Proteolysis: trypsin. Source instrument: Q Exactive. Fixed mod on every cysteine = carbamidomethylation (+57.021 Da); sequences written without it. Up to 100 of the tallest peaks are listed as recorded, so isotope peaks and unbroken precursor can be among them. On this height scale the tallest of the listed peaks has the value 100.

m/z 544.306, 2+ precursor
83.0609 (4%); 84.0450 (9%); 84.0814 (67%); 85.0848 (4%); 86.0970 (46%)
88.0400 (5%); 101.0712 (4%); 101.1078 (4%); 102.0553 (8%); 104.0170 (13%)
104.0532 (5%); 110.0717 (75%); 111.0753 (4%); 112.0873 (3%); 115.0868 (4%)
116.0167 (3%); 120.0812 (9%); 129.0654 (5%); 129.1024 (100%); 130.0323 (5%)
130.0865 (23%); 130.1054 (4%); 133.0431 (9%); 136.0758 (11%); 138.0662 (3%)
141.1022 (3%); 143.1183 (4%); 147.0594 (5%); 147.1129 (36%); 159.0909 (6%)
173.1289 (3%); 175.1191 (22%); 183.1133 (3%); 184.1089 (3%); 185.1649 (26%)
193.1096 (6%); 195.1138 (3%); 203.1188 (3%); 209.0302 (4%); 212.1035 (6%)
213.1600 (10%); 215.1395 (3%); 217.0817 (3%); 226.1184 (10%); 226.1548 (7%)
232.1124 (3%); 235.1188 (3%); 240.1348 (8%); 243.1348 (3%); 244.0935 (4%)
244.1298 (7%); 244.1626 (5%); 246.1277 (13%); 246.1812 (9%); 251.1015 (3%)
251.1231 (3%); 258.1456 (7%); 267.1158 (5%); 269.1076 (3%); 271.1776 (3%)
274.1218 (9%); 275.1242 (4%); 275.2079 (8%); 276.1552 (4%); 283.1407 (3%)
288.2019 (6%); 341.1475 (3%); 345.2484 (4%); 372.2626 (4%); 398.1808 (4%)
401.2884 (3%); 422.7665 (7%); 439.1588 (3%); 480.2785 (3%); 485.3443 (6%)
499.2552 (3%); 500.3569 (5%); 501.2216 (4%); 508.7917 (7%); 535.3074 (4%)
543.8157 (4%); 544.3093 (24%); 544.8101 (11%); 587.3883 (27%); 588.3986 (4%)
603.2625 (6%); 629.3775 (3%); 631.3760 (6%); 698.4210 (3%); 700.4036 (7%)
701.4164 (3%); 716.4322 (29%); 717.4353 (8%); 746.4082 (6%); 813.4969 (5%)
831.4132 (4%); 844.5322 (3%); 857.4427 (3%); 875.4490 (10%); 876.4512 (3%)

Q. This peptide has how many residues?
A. Peptide length = 10 residues.

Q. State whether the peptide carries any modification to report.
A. No reportable modification.

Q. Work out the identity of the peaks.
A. imm. E-H2O (84.0450), imm. K-NH3 (84.0814), imm. K-NH3 iso1 (85.0848), imm. L/I (86.0970), imm. D (88.0400), a2 (101.0712), imm. K (101.1078), imm. E (102.0553), imm. R-NH3 (112.0873), b2 (129.0654), y1 (175.1191), b3 (244.0935), y2-NH3 (271.1776), y2 (288.2019), y3 (401.2884), y7++ (422.7665), y8++ (480.2785), y4 (500.3569), y9++ (508.7917), precursor-H2O++ (535.3074), precursor++ (544.3093), precursor++ iso1 (544.8101), y5 (587.3883), y6-H2O (698.4210), y6 (716.4322), y6 iso1 (717.4353), y7 (844.5322)

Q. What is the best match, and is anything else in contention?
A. AGDKESVIIR, 0.90

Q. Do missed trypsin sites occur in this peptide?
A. 1 missed: after K4.